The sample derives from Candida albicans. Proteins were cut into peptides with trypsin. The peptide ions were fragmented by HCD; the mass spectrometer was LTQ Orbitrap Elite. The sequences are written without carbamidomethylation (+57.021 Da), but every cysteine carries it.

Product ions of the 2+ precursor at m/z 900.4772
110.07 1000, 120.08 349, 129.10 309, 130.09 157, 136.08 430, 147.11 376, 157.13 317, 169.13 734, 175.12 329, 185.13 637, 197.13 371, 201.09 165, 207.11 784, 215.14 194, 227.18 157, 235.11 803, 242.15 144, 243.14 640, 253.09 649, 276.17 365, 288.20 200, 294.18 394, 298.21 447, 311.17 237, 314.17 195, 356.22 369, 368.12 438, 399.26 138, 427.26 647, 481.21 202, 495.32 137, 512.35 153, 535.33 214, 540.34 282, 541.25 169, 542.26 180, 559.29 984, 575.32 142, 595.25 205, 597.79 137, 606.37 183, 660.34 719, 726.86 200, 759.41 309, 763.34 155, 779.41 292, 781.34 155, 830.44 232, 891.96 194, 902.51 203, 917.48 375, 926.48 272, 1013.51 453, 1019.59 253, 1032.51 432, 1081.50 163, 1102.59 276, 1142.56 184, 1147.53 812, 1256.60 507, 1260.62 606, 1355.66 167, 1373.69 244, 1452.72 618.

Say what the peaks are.
imm H at 110.07, imm F at 120.08, y1-H2O at 129.10, y1-NH3 at 130.09, y1 at 147.11, int(GAL) at 242.15, b2 at 253.09, y2 at 294.18, b3 at 368.12, b4 at 481.21, y5 at 535.33, b11^2 at 541.25, b5 at 595.25, b12^2 at 597.79, y6 at 606.37, b7-H2O at 763.34, parent-NH3^2 at 891.96, y11 at 1019.59, b11 at 1081.50

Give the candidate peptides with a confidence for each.
HDDLNSVTAGALAGALFK [confident, 98%]
Another precursor seems to contribute: ALLELLDDSAVTPGETR/2 at m/z 900.47, with y1 at 175.12, b2 at 185.13, y2 at 276.17, b3 at 298.21, b4 at 427.26, b5 at 540.34, y5 at 559.29, y6 at 660.34, y7 at 759.41, y8 at 830.44, y9 at 917.48, y10 at 1032.51, y11 at 1147.53, y12 at 1260.62, y13 at 1373.69